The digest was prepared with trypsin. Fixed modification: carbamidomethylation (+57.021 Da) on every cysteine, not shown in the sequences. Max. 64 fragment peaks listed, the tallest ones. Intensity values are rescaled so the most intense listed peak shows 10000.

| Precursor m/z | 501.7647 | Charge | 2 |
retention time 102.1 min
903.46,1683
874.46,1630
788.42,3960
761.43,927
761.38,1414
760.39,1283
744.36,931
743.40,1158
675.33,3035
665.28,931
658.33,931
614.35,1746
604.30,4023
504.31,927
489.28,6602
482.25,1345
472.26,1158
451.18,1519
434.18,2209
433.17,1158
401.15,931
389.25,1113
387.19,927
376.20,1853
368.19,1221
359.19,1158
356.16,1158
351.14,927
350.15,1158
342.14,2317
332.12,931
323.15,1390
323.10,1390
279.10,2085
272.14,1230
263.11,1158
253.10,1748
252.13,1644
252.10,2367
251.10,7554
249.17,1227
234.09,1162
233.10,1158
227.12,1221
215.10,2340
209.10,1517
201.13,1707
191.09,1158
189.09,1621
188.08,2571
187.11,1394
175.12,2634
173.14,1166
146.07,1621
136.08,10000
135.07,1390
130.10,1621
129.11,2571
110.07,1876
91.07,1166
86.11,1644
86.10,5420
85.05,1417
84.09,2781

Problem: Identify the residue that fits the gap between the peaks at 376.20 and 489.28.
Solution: The match is leucine or isoleucine (L/I): gap 113.08, residue mass 113.08.

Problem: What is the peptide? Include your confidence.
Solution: VDIADLSNR - confident

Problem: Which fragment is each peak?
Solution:
175.12 → y1
376.20 → y3
489.28 → y4
604.30 → y5
675.33 → y6
788.42 → y7
903.46 → y8
215.10 → b2
472.26 → y4-NH3
658.33 → y6-NH3
187.11 → a2
387.19 → int. ADLS
86.10 → Imm-L/I

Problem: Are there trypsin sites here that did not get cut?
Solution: Zero missed sites.

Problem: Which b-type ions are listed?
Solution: b2.

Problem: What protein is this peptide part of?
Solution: NYN domain-containing protein (BB406_01650, A0A0B2ENM6, Helicobacter pylori), residues 193 to 201 (not unique: other genes encoding it, 15).